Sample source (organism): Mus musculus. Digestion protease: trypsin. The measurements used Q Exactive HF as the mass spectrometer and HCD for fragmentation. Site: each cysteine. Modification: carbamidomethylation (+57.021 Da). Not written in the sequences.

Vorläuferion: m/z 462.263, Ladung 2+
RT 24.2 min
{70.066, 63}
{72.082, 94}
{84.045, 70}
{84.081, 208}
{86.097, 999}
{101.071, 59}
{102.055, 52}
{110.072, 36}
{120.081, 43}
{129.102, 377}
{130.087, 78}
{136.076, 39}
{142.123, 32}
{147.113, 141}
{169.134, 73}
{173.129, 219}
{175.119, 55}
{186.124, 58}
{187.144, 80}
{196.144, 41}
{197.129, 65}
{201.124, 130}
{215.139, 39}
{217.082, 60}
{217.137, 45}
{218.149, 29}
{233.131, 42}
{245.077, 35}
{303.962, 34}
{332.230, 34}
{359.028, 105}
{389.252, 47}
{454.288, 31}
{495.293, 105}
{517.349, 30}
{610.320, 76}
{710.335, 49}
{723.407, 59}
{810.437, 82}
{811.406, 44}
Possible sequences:
* LSLDYGKK | high
Elemental formula: C42H70N10O13
Matched intensity: 66%
Protein's organism: Mus musculus
Assignments:
* 84.081 = imm K-NH3
* 86.097 = imm L/I
* 129.102 = y1-H2O
* 130.087 = y1-NH3
* 136.076 = imm Y
* 147.113 = y1
* 173.129 = a2
* 186.124 = int GK
* 201.124 = b2
* 332.230 = y3
* 495.293 = y4
* 610.320 = y5
* 723.407 = y6
* 810.437 = y7